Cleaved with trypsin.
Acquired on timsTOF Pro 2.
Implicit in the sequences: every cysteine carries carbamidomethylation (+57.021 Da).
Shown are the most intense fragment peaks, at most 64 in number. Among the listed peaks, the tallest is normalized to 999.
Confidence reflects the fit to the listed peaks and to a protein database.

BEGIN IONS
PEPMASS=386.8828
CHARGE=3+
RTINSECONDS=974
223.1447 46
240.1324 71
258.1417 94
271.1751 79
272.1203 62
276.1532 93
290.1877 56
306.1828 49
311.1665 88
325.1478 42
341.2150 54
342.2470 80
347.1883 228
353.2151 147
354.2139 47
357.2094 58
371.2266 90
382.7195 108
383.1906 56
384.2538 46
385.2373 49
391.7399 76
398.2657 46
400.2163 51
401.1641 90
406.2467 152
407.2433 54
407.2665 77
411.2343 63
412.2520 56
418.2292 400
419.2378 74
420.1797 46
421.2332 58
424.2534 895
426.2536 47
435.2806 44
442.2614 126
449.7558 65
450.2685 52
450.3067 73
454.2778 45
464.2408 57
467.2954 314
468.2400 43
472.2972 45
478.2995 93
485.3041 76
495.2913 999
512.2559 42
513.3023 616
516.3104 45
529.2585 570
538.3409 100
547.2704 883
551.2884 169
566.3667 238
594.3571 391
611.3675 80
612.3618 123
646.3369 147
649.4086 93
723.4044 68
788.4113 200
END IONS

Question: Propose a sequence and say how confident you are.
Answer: ELKAAVEAAEK (secure, 99%)

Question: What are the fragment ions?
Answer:
y2-H2O	258.1417
internal KAA	271.1751
internal EAA	272.1203
y2	276.1532
y3	347.1883
b3-H2O	353.2151
b3	371.2266
y4-H2O	400.2163
internal EAAE	401.1641
y4	418.2292
b4-H2O	424.2534
b4	442.2614
y9-H2O++	449.7558
a5	485.3041
b5-H2O	495.2913
b5	513.3023
y5-H2O	529.2585
y5	547.2704
b6-H2O	594.3571
b6	612.3618
y6	646.3369
b7-H2O	723.4044
y8	788.4113

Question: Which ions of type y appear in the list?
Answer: y2, y3, y4, y5, y6 and y8.